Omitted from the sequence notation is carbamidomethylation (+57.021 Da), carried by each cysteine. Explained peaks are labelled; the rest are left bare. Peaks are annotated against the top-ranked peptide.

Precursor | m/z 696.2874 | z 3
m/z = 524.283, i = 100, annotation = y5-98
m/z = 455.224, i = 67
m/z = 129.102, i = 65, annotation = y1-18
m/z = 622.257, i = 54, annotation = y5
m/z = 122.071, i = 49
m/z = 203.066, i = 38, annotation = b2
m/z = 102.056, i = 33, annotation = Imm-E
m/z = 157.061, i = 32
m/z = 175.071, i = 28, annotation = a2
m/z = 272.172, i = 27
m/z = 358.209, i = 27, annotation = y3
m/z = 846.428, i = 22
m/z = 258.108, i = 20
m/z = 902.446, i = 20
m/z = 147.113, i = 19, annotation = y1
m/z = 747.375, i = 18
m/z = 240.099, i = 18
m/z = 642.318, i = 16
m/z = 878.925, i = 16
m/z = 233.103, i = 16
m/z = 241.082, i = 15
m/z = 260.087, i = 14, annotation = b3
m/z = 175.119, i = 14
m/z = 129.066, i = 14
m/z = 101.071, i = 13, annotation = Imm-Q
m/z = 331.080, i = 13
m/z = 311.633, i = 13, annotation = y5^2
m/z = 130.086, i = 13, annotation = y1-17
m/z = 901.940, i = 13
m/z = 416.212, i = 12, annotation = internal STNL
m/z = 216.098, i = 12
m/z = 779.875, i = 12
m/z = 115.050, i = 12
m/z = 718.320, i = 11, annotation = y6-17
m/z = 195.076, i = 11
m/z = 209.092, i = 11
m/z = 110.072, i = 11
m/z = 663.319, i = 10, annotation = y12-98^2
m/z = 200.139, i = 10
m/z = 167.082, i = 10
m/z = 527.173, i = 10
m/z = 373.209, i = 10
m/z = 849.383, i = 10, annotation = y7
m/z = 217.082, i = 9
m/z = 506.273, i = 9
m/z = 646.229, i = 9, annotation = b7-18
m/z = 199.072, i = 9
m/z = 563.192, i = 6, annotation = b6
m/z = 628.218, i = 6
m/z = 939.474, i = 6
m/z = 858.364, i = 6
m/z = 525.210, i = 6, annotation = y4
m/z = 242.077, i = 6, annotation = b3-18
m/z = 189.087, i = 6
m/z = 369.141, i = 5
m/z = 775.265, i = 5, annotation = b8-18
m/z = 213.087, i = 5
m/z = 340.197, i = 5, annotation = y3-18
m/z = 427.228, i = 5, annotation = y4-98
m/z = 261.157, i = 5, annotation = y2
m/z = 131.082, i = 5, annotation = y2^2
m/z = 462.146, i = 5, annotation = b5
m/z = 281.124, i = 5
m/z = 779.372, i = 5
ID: SDGSDTTEQESTNLPS[Phospho]PNK - 99%
Modified residues: phosphorylation on S16 | Bonds covered: 10 of 18 | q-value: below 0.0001 | From protein: Very large A-kinase anchor protein (CRYBG3, Q68DQ2) | Location: 442-460 | Species: Homo sapiens | Stretches of unproven order: S1-D2, S4-D5, T7-T12, N13-L14

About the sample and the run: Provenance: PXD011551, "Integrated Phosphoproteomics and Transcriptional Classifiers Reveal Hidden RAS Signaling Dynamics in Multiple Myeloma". Sample: Homo sapiens. Recorded for this sample: health: multiple myeloma; strain: AMO-1; extract: phosphopeptide enrichment (Fe3+-IMAC). For digestion, trypsin was used. Fragment spectra were generated by HCD and measured on Q Exactive Plus.